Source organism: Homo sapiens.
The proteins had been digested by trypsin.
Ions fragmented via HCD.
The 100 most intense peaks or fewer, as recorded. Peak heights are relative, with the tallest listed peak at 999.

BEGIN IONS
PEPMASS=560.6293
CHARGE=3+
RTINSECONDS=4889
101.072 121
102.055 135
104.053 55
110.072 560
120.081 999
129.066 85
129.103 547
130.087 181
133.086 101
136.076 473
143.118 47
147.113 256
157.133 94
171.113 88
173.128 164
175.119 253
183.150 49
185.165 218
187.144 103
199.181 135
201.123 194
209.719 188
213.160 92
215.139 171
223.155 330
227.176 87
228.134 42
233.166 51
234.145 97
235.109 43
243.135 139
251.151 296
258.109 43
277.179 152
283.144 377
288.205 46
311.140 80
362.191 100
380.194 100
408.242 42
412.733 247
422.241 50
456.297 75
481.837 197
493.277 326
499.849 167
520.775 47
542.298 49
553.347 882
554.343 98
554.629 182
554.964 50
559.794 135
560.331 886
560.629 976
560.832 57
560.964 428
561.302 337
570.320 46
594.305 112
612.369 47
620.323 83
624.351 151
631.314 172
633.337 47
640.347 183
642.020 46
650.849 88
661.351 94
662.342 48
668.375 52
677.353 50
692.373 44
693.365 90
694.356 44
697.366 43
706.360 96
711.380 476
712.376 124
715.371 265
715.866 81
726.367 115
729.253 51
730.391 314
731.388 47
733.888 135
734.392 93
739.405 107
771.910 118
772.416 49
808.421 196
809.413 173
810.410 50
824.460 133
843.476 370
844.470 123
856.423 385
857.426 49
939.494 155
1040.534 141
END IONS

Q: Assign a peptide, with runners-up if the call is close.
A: HIEIFTDLSSRFSK
Est. probability: 0.99

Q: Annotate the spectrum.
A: 120.08: Imm-F, 560.63: prec^3, 110.07: Imm-H, 129.10: y1-H2O, 711.38: y6, 560.96: prec^3 M+1, 856.42: b7, 561.30: prec^3 M+2, 223.16: a2, 493.28: b4, 251.15: b2, 715.37: y12^2, 147.11: y1, 412.73: y7^2, 201.12: internal-LS, 640.35: b5, 554.63: prec-H2O^3, 130.09: y1-NH3, 215.14: internal-IE-CO, 173.13: internal-LS-CO, 939.49: y8, 624.35: y5, 1040.53: y9, 243.14: internal-IE, 102.06: Imm-E, 824.46: y7, 771.91: y13^2, 594.31: y10^2, 362.19: b6-H2O^2, 380.19: b3, 234.15: y2, 706.36: y12-H2O^2, 693.37: y6-H2O, 650.85: y11^2, 554.96: prec-H2O^3 M+1, 857.43: b7 M+1, 772.42: y13^2 M+1, 520.78: y9^2, 694.36: y6-NH3, 235.11: internal-FS

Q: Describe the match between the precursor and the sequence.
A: Error in ppm: -1.1 (calculated m/z 560.6299).

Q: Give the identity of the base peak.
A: That's Imm-F at m/z 120.081, in other words the immonium ion of phenylalanine.

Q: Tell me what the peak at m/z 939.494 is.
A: m/z 939.494, ion y8, the last 8 residues (DLSSRFSK), charge 1+.

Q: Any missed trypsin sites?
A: Missed cleavage count: 1; located after R11.